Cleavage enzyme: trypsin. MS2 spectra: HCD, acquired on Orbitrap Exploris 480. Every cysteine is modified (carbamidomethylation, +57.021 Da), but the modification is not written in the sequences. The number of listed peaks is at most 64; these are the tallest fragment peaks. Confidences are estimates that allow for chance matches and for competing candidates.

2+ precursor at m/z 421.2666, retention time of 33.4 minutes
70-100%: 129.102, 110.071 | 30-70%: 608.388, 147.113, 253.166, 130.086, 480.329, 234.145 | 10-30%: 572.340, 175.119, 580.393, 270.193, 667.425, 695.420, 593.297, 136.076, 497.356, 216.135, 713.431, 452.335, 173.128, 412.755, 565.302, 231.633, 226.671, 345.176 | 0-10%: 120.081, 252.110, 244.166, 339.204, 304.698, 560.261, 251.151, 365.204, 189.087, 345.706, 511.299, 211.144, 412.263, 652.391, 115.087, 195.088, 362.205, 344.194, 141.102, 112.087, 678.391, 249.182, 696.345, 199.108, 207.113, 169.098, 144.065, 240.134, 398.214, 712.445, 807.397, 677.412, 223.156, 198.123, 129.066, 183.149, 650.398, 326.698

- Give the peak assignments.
  y(1) +K	147.113
y(2) +S	234.145
y(3) +Q	362.205
y(5) +PL	572.340
b(2) +IR	270.193
b(4) +PL	480.329
b(5) +Q	608.388
b(5)++	304.698
b(6) +S	695.420
y(1)-H2O	129.102
y(1)-NH3	130.086
y(2)-H2O	216.135
y(3)-H2O	344.194
y(3)-NH3	345.176
b(2)-NH3	253.166
b(6)-H2O	677.412
b(6)-NH3	678.391
a(4)	452.335
a(5)	580.393
a(6)	667.425
precursor-H2O++	412.263
precursor-NH3++	412.755
int. PL-CO	183.149
int. PL	211.144
int. PLQ	339.204
R-NH3 immonium	112.087

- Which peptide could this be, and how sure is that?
  * IRPLQSK [0.90]